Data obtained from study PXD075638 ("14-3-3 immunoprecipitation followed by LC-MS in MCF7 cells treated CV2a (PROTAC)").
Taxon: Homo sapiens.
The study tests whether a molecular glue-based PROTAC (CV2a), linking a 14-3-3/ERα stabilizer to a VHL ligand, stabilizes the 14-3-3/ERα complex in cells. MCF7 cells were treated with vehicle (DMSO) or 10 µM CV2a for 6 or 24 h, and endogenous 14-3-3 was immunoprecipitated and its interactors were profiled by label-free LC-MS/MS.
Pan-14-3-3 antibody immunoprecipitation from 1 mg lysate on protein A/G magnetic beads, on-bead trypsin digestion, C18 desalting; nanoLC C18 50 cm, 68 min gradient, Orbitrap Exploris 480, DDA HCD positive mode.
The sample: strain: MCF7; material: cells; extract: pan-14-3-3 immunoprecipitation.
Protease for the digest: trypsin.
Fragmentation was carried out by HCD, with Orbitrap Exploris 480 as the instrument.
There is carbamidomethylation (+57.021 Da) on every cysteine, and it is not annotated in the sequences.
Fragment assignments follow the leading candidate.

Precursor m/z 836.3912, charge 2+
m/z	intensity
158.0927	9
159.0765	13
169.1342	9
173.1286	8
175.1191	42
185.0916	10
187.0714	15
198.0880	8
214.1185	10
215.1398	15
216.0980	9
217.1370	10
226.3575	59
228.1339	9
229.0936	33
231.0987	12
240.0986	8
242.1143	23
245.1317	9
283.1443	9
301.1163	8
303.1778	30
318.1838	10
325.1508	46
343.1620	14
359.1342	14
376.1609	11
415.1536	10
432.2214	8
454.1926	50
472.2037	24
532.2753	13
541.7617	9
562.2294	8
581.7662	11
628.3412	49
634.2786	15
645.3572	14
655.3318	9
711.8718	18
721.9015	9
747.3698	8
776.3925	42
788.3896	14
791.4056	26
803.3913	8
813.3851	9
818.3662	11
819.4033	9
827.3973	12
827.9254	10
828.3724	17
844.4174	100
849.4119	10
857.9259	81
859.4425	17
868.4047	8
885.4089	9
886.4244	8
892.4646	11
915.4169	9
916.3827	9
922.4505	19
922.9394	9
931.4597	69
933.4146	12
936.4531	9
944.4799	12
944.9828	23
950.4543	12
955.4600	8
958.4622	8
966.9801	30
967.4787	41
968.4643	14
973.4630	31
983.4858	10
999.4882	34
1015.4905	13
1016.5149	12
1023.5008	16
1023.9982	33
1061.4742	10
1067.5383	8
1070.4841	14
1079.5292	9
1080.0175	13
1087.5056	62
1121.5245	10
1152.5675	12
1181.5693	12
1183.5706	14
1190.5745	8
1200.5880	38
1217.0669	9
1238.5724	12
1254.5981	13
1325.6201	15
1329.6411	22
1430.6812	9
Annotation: {"y1+ +R": 175.1191, "y5+": 634.2786, "y6+ +L": 747.3698, "y7+ +P": 844.4174, "y8+ +E": 973.4630, "y9+ +N": 1087.5056, "y10+ +L": 1200.5880, "y11+ +E": 1329.6411, "y12+ +T": 1430.6812, "b2+ +[Formyl]-NV": 242.1143, "b3+ +T": 343.1620, "b4+ +E": 472.2037, "b7+ +LNE": 828.3724, "y1-NH3+": 158.0927, "y8-H2O+": 955.4600, "y9-NH3+": 1070.4841, "y10-NH3+": 1183.5706, "b3-H2O+": 325.1508, "b4-H2O+": 454.1926, "a2+": 214.1185, "p-H2O++": 827.3973}
Best match: [Formyl]-NVTELNEPLSNEER [probable, 90%]
Calculated mass: 1670.7748 Da; Mass error: -4.1 ppm; Explained intensity: 31%; Species: Homo sapiens; Precursor neutral mass: 1670.768 Da